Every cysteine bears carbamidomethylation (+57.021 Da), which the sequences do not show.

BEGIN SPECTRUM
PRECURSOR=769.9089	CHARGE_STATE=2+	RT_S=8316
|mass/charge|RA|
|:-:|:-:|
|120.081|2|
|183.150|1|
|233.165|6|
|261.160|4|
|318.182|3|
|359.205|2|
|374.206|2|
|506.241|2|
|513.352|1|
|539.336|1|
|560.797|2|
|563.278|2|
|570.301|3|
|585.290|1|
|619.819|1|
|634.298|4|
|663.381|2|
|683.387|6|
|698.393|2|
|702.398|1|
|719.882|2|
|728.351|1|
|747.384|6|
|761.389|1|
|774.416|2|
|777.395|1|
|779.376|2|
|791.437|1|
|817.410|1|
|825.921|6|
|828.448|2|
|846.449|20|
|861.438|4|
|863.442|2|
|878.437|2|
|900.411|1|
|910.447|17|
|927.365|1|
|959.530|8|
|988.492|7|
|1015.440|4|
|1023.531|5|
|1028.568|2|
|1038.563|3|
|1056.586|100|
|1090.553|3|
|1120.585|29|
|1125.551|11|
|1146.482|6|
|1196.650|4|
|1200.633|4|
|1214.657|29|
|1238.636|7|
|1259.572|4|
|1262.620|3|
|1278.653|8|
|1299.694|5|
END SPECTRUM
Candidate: FLGTPIYLQM[Oxidation]PSR (0.99)
Chemical formula: C71H111N17O19S; Calculated mass: 1537.7963 Da; Precursor mass error: +4.5 ppm; Bonds covered: 9 of 12; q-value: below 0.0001; Protein: D-3-phosphoglycerate dehydrogenase (BN1205_091750, B9PNE7); Protein positions: 458-470; Protein's organism: Toxoplasma gondii; Precursor neutral mass: 1537.803 Da; Order not shown by the fragments: F1-L2, P11-R13
Identified fragments:
1056.586 y9-CH4SO
1120.585 y9
1214.657 y11-CH4SO
846.449 y7-CH4SO
910.447 y7
1278.653 y11
959.530 y8-CH4SO
683.387 y6-CH4SO
747.384 y6
233.165 a2
1023.531 y8
261.160 b2
634.298 y5
570.301 y5-CH4SO
318.182 b3
374.206 internal-PIY
120.081 F immonium
359.205 y3
506.241 y4
560.797 y9^2
774.416 b7-H2O
761.389 p-NH3^2

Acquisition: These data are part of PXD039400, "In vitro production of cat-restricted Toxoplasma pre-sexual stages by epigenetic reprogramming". Species in the dataset: Homo sapiens and Toxoplasma gondii RH. Recorded for this sample: strain: RH AP2XII-1 mAID / AP2XI-2 mAID; material: infected human foreskin fibroblast cells; genotype: AP2XII-1 and AP2XI-2 conditional double knockdown (auxin-inducible degron); treatment: indole-3-acetic acid (AP2 depletion); time: 48 h; medium: DMEM with 10% fetal bovine serum. Proteins were proteolysed with trypsin. The spectra were recorded on Q Exactive HF.